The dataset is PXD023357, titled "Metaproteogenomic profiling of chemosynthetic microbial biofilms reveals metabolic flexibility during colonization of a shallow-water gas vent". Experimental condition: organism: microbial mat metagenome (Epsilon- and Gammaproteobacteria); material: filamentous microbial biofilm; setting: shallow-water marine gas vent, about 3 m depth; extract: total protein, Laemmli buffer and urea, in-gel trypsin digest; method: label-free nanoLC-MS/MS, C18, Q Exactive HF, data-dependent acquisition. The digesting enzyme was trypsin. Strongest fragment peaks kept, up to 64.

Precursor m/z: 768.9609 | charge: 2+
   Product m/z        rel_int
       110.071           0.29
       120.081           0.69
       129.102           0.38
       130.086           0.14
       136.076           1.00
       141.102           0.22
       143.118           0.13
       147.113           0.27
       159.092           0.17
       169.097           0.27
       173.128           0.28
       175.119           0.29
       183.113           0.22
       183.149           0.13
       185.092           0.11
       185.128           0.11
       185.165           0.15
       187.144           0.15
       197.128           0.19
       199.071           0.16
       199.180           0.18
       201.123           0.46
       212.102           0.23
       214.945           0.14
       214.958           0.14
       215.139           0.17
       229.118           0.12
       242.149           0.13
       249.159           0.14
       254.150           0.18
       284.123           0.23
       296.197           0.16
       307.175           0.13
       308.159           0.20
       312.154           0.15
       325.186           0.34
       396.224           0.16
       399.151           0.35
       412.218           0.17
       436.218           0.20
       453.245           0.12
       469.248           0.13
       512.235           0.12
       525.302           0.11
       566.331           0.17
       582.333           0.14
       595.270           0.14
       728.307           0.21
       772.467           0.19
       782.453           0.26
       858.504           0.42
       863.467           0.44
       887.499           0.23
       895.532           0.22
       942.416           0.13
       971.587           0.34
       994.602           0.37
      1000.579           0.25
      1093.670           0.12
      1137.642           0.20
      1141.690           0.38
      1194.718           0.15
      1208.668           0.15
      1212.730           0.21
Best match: ISAATVVLTVLHAGGK - 99%
Modifications: none | Formula: C69H121N19O20 | Bond coverage: 9 of 15 | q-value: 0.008 | Observed mass: 1535.907 Da | Stretches of unproven order: I1-S2, T9-V10, H12-G15
Annotation: immonium H (110.071), y1-H2O+ (129.102), y1-NH3+ (130.086), y1+ (147.113), a2+ (173.128), b2-H2O+ (183.113), b2+ (201.123), b3-H2O+ (254.150), b4-H2O+ (325.186), y5+ (469.248), b6-H2O+ (525.302), y6+ (582.333), y8+ (782.453), y9+ (895.532), y10+ (994.602), y11+ (1093.670), y12+ (1194.718)